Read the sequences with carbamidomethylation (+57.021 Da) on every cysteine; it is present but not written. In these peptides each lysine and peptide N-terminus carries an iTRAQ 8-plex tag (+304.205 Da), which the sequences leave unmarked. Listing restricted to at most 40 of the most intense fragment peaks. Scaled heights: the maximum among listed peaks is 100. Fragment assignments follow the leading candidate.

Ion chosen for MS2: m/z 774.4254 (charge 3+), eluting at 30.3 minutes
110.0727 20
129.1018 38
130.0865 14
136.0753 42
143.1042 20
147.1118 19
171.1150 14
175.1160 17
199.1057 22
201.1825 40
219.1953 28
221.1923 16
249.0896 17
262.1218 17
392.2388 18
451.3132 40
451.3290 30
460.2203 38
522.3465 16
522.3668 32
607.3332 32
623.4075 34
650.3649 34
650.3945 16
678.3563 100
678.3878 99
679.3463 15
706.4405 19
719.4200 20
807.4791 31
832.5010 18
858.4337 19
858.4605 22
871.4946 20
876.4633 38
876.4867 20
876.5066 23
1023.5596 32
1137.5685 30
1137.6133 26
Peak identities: 451.3132 y1; 522.3465 y2; 623.4075 y3; 871.4946 y5; 392.2388 b1; 607.3332 b4; 678.3563 b5; 876.4633 b7; 1023.5596 b8; 1137.5685 b9; 807.4791 y5-CH4SO; 858.4605 b7-H2O
Possible identities:
#1 STGGAPTFNITVTM[Oxidation]TAK 0.99
PTMs: oxidation on M14
Elemental formula: C87[13C]14H169N25[15N]2O32S
Backbone bonds with an ion: 10 of 16
Source protein: Profilin (PFN1, A0ABI7ZTY4)
Protein's organism: Felis catus
Observed mass: 2320.254 Da

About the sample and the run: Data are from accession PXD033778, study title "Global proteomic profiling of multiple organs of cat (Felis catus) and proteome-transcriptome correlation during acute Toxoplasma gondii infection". The sample is from Felis catus. Sample details: time: 7 days post-infection. Enzymatic digestion was performed using trypsin. Instrument for these spectra: TripleTOF 5600.